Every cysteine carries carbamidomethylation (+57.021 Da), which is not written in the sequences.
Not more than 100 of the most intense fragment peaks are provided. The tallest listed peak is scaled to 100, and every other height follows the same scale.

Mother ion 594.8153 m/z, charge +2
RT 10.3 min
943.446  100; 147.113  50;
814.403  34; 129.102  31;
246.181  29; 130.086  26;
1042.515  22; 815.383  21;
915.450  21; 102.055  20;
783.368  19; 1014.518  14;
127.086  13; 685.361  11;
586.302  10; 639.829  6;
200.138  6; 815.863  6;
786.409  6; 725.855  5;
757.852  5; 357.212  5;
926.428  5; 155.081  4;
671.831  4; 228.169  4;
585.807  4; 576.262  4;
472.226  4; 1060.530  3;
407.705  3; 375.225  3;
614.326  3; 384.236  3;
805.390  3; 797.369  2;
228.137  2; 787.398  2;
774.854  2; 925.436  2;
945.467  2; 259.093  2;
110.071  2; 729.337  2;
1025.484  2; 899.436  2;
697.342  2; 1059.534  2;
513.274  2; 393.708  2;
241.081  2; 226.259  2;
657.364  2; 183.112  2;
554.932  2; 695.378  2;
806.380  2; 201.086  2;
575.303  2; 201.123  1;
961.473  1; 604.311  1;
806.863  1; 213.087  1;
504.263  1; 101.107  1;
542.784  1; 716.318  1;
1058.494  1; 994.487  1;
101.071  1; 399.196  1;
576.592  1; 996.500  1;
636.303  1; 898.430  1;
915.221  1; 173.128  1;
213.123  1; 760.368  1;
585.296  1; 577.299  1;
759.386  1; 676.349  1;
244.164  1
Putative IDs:
* NLRETAEEVK (99%)
Molecular formula: C49H85N15O19 | Calculated monoisotopic mass: 1187.6146 Da | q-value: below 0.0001 | Observed mass: 1187.616 Da
Assigned peaks: {"101.107": "K immonium", "102.055": "E immonium", "129.102": "y1-H2O", "130.086": "y1-NH3", "147.113": "y1", "200.138": "a2", "201.086": "internal AE", "228.137": "b2", "228.169": "y2-H2O", "241.081": "internal EE-H2O", "246.181": "y2", "259.093": "internal EE", "357.212": "y3-H2O", "375.225": "y3", "384.236": "b3", "399.196": "b7-NH3++", "407.705": "b7++", "472.226": "b8++", "504.263": "y4", "513.274": "b4", "575.303": "y5", "585.807": "precursor-H2O++", "586.302": "precursor-NH3++", "614.326": "b5", "657.364": "a6", "676.349": "y6", "685.361": "b6", "786.409": "a7", "797.369": "b7-NH3", "805.390": "y7", "814.403": "b7", "915.450": "a8", "925.436": "b8-H2O", "926.428": "b8-NH3", "943.446": "b8", "1014.518": "a9", "1025.484": "b9-NH3", "1042.515": "b9"}

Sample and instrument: Proteolysis was carried out with trypsin. Acquired on Orbitrap Exploris 480.